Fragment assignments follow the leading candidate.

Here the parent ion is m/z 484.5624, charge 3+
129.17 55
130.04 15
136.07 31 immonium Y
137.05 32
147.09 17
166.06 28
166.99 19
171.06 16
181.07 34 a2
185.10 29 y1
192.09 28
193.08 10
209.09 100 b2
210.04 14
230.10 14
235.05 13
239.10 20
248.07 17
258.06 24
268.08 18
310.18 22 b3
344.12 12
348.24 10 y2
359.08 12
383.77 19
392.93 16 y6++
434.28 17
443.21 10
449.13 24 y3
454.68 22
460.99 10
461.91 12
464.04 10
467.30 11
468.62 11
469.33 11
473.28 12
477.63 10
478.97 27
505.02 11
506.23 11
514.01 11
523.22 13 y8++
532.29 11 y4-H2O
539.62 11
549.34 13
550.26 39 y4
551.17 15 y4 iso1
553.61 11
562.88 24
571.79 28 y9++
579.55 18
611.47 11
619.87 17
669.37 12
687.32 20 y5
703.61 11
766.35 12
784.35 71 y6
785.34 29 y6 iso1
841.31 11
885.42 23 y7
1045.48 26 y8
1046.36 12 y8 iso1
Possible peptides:
- AHTPC[Carbamidomethyl]TPHTTYR[Label:13C(6)15N(4)]: 99%
Mods: carbamidomethylation on C5 and a heavy SILAC label on R12
Molecular formula: C55[13C]6H92N16[15N]4O19S
Calculated mass: 1450.6651 Da
Share of listed intensity explained: 43%
Protein: Signal-induced proliferation-associated protein 1 (SIPA1, Q96FS4)
Protein positions: 463-474
Taxon: Homo sapiens
Observed mass: 1450.665 Da
Order not fixed by the main ion series: A1-H2

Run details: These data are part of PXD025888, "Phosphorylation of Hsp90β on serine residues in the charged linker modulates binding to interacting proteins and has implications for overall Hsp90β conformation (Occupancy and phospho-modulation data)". Sampled organism(s): Homo sapiens. The peptides were measured on Orbitrap Fusion. Expect fragment mass errors of up to 0.5 m/z.